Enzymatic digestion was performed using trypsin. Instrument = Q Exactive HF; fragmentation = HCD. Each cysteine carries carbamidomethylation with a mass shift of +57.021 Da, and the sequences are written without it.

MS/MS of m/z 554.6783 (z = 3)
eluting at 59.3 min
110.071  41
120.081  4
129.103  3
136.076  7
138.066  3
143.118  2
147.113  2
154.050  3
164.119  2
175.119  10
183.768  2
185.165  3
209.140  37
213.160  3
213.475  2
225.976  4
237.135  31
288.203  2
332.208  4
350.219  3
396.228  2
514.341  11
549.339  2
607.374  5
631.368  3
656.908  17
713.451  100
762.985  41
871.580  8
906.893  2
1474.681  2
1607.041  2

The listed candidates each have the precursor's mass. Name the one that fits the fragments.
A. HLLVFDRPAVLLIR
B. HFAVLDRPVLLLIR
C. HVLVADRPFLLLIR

Result: C, HVLVADRPFLLLIR. Ion types: b and y; matched: 4 for A, 4 for B and 12 for C.

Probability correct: 0.99
Labelled peaks:
713.45	y12++
110.07	immonium H
762.99	y13++
209.14	a2
237.14	b2
656.91	y11++
514.34	y8++
175.12	y1
871.58	y7
607.37	y10++
120.08	immonium F
332.21	b3-H2O
213.16	VL internal
350.22	b3
185.17	VL-CO internal
631.37	b11++
396.23	b7++
288.20	y2